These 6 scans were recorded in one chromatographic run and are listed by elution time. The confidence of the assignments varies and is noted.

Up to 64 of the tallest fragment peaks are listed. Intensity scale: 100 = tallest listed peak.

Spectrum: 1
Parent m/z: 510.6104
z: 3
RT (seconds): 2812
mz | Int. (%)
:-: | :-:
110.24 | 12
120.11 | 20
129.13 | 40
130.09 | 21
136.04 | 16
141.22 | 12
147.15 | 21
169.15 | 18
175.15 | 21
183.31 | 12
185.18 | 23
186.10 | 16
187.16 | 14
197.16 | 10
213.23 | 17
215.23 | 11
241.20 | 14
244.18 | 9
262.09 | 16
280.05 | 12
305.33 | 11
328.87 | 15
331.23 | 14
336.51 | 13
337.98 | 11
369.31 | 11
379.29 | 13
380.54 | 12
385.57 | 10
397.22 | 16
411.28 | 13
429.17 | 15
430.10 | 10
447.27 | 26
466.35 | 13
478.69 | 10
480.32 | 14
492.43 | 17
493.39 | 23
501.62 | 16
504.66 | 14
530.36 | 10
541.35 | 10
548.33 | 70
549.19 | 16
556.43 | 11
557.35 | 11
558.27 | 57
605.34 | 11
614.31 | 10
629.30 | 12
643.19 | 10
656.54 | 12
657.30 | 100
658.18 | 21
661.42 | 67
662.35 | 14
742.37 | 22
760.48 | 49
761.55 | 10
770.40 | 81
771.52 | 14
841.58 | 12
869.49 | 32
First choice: [Acetyl]-RDDEVIVLTGKDK
Confidence: 0.85
Other candidates: none found
Assignments: 657.30 b(5), 770.40 b(6), 548.33 y(5), 661.42 y(6), 558.27 b(4), 760.48 y(7), 129.13 y(1)-H2O, 869.49 b(7), 447.27 y(4), 147.15 y(1), 658.18 b(5) 13C, 549.19 y(5) 13C, 262.09 y(2), 429.17 b(3), 331.23 y(6) 2+, 504.66 precursor-H2O 3+, 771.52 b(6) 13C, 662.35 y(6) 13C, 629.30 a(5), 530.36 y(5)-H2O, 761.55 y(7) 13C, 244.18 y(2)-H2O

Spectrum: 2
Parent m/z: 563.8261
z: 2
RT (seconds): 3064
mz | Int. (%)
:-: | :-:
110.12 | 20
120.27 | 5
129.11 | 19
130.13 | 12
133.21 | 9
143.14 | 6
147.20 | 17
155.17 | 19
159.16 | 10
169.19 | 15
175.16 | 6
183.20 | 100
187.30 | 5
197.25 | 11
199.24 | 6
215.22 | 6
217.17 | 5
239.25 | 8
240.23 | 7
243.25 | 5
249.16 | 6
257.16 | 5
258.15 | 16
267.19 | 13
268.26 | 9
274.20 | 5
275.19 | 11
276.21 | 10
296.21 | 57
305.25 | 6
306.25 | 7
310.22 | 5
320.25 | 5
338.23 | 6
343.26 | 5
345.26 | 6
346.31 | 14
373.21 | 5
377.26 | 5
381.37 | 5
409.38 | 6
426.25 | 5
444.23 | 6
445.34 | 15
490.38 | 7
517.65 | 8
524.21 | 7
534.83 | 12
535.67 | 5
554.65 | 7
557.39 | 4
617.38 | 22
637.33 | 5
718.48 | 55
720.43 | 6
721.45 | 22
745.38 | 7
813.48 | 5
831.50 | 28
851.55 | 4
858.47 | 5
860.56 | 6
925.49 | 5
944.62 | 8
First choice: [Delta:H(2)C(2)]-VGLLTGDVAQK
Confidence: 0.85
Other candidates: none found
Assignments: 183.20 b(2), 296.21 b(3), 718.48 y(7), 831.50 y(8), 617.38 y(6), 155.17 a(2), 129.11 y(1)-H2O, 147.20 y(1), 258.15 y(2)-NH3, 445.34 y(4), 346.31 y(3), 275.19 y(2), 944.62 y(9), 409.38 b(4), 257.16 y(2)-H2O, 381.37 a(4), 813.48 y(8)-H2O

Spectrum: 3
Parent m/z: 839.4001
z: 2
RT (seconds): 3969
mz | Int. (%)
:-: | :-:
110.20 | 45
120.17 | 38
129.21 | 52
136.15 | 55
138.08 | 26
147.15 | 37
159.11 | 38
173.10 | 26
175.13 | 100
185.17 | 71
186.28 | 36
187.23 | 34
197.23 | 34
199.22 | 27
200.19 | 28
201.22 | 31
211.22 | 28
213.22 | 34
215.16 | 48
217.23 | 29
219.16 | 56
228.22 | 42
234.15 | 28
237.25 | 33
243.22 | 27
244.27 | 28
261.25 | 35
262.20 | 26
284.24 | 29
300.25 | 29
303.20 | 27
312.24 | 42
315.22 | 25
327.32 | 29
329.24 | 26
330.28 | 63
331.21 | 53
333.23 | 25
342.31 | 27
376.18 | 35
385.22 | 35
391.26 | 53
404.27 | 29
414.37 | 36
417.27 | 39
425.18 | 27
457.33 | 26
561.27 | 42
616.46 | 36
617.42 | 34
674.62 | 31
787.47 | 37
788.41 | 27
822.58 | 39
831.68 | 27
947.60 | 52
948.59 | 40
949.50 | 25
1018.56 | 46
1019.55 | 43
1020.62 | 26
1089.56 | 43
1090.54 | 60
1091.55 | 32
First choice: ITDMQAAC[Carbamidomethyl]GLAQ[Deamidated]LER
Confidence: 0.90
Other candidates: none found
Assignments: 175.13 y(1), 330.28 b(3), 947.60 y(8), 215.16 b(2), 1018.56 y(9), 1089.56 y(10), 948.59 y(8) 13C, 417.27 y(3), 787.47 y(7)

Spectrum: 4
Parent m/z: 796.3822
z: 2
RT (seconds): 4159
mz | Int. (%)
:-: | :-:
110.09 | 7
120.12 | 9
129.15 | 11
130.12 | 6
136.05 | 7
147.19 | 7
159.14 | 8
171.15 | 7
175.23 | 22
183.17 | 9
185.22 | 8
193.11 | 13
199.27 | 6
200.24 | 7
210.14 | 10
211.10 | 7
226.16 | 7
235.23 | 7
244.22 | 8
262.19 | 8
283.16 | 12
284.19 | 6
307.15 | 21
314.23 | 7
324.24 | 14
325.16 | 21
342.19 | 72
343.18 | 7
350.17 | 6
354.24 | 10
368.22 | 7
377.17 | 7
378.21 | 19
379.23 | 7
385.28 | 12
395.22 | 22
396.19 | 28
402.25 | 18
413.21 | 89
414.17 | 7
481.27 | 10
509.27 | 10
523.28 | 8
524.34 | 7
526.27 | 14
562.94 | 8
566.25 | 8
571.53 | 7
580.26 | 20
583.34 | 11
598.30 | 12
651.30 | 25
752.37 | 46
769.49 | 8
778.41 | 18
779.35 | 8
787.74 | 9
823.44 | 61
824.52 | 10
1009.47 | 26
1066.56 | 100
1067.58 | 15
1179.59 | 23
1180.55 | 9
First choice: [Acetyl]-QGNALGWATAGGSGFR
Confidence: 0.75
Other candidates: none found
Assignments: 1066.56 y(11), 413.21 b(4), 342.19 b(3), 823.44 y(9), 752.37 y(8), 396.19 b(4)-NH3, 1009.47 y(10), 651.30 y(7), 1179.59 y(12), 175.23 y(1), 395.22 b(4)-H2O, 325.16 b(3)-NH3, 580.26 y(6), 1067.58 y(11) 13C, 526.27 b(5), 324.24 b(3)-H2O, 385.28 a(4), 583.34 b(6), 509.27 b(5)-NH3, 210.14 b(2)-H2O, 824.52 y(9) 13C, 1180.55 y(12) 13C, 120.12 imm F, 787.74 precursor-H2O 2+, 769.49 b(7), 566.25 b(6)-NH3, 159.14 imm W, 523.28 y(5), 314.23 a(3), 171.15 b(1), 379.23 y(3), 200.24 a(2), 414.17 b(4) 13C

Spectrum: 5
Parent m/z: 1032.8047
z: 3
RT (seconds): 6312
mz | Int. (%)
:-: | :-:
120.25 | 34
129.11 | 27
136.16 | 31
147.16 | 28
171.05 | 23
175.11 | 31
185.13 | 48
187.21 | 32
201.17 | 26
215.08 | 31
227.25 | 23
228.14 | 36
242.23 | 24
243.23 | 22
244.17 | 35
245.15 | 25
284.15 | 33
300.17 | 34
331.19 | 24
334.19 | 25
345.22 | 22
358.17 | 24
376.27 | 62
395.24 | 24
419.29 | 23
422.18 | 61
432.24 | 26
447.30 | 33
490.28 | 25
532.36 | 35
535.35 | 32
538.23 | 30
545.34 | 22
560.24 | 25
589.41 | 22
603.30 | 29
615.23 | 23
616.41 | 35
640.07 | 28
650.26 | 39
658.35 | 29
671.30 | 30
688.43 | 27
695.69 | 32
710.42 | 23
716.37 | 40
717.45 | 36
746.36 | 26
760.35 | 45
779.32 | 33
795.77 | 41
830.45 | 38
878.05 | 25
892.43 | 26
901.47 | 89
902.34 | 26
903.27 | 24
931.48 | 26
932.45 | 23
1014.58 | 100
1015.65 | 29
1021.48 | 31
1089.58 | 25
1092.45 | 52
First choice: VIM[Oxidation]EGHQGDEYDEALSTLAELEDIGW[Dioxidation]K
Confidence: 0.40
Other candidates: none found
Assignments: 422.18 y(3), 1092.45 y(9), 185.13 a(2), 760.35 b(13) 2+, 795.77 b(14) 2+, 650.26 y(5), 779.32 y(6), 535.35 y(4), 695.69 b(12) 2+, 136.16 imm Y, 1021.48 y(8), 603.30 y(10) 2+, 147.16 y(1), 129.11 y(1)-H2O, 892.43 y(7)

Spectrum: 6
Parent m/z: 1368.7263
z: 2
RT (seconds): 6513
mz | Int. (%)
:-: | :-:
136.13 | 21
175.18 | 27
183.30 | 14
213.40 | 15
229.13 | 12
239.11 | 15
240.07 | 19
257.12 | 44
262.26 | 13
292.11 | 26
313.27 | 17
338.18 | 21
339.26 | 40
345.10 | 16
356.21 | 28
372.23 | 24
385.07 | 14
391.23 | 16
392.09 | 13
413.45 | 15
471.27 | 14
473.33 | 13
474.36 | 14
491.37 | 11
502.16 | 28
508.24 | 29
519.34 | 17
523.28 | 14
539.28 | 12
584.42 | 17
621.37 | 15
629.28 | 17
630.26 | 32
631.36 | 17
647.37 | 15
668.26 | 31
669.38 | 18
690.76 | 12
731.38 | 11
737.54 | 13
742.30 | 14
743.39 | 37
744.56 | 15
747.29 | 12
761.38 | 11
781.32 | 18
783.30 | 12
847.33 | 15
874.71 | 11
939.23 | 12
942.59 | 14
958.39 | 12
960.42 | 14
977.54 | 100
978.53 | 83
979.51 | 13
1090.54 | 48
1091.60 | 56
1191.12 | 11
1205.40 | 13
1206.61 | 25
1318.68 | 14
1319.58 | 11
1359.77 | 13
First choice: QQVYQLSEVVDKLDIPVLC[Carbamidomethyl]YGLR picked at isotope +1
Confidence: 0.99
Other candidates: none found
Assignments: 977.54 y(8), 1090.54 y(9), 257.12 b(2), 339.26 b(3)-NH3, 743.39 b(6)-NH3, 630.26 b(5)-NH3, 668.26 y(5), 508.24 y(4), 356.21 b(3), 502.16 b(4)-NH3, 175.18 y(1), 136.13 imm Y, 338.18 b(3)-H2O, 240.07 b(2)-NH3, 781.32 y(6), 519.34 b(4), 631.36 b(5)-NH3 13C, 629.28 b(5)-H2O, 345.10 y(3), 744.56 b(6)-NH3 13C, 239.11 b(2)-H2O, 647.37 b(5), 847.33 b(7), 960.42 y(8)-NH3, 1318.68 y(11), 742.30 b(6)-H2O, 1205.40 y(10), 958.39 b(8)-H2O, 229.13 a(2), 1319.58 y(11) 13C, 491.37 a(4) or y(4)-NH3

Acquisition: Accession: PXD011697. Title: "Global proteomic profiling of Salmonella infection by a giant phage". The biological source of the sample is Salmonella phage SPN3US. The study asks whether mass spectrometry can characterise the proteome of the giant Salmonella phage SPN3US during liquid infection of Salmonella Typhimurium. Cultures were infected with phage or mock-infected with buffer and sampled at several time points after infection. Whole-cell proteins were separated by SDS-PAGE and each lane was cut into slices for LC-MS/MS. Sample details: material: cells; medium: M9CA medium with glucose. The peptides result from digestion with trypsin. The spectra were recorded on Orbitrap Fusion Lumos. Fragment tolerance: 0.5 m/z.